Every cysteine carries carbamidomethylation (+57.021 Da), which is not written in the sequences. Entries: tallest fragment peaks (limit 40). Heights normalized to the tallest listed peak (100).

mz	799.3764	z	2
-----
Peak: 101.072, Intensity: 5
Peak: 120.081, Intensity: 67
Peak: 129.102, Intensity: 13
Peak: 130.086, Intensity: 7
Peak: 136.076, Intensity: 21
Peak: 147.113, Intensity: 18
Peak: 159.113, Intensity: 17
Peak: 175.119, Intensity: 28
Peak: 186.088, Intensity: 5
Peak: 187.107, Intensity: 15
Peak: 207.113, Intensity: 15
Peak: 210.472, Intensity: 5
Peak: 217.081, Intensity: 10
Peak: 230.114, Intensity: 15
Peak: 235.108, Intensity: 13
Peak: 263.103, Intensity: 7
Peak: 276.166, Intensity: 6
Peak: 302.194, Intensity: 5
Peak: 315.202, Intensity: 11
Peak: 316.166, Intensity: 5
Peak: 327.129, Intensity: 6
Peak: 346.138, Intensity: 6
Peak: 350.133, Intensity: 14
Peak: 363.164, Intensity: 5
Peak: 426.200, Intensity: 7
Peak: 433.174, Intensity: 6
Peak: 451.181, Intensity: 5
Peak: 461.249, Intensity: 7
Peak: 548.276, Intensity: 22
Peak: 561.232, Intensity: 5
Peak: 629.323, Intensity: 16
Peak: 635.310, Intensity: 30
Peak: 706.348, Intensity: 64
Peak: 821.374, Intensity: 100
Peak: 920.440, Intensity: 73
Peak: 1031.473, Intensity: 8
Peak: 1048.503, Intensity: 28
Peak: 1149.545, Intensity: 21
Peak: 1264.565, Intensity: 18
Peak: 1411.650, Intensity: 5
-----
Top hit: VSFDTQVDASSGQTR
Reliability: very strong, 99%
Other possibilities: none in contention
Modified residues: none
Molecular formula: C65H104N20O27
Calculated mass: 1596.7380 Da
Precursor mass error: +0.2 ppm
Cleavages seen: 12 of 14
Organism: Phaeodactylum tricornutum
Measured neutral mass: 1596.738 Da
Fragment annotation: 101.072 -> imm. Q, 120.081 -> imm. F, 159.113 -> a2, 175.119 -> y1, 186.088 -> internal-GQ, 187.107 -> b2, 207.113 -> internal-SF-CO, 217.081 -> internal-DT, 230.114 -> internal-TQ, 235.108 -> internal-SF, 263.103 -> internal-FD, 276.166 -> y2, 316.166 -> b3-H2O, 350.133 -> internal-SFD, 451.181 -> internal-SFDT, 461.249 -> y4, 548.276 -> y5, 635.310 -> y6, 706.348 -> y7, 821.374 -> y8, 920.440 -> y9, 1031.473 -> y10-NH3, 1048.503 -> y10, 1149.545 -> y11, 1264.565 -> y12, 1411.650 -> y13

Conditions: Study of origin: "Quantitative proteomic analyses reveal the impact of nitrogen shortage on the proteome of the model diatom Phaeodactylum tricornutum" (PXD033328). Sample organism: Phaeodactylum tricornutum. Proteins were proteolysed with trypsin. Fragment spectra were generated by HCD and measured on Q Exactive HF.